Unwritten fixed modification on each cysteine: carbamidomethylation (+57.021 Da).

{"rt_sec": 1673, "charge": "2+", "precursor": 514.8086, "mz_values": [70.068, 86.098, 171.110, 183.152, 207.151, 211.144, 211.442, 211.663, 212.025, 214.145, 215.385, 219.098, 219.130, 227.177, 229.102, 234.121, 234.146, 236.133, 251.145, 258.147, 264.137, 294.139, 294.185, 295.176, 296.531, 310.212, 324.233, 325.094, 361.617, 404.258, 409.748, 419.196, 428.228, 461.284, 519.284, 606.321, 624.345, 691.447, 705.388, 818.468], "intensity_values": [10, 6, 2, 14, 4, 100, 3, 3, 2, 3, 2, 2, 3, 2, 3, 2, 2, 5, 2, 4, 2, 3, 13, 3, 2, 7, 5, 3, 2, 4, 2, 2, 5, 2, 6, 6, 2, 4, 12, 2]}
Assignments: y3 +TKR = 404.258; y4 +D = 519.284; y5 +S = 606.321; y6 +V = 705.388; y7 +L = 818.468; y7^2 = 409.748; b2 +IP = 211.144; b3 +L = 324.233; y4-H2O^2 = 251.145; a2 = 183.152; internal PLV = 310.212; imm(P) = 70.068; imm(L/I) = 86.098
Likeliest peptide: IPLVSDTKR
Probability: 0.98
Lower-ranked matches: n/a
PTMs: none
Chemical formula: C45H81N13O14
Monoisotopic mass: 1027.6026 Da
Share of listed intensity explained: 67%
Backbone bonds with an ion: 5 of 8
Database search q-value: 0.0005
Neutral mass: 1027.603 Da
Residues the ladder does not order: I1-P2, T7-R9

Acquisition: Experimental condition: extract: tryptic peptide digest. The protein sample was treated with trypsin for digestion. Acquired on timsTOF HT.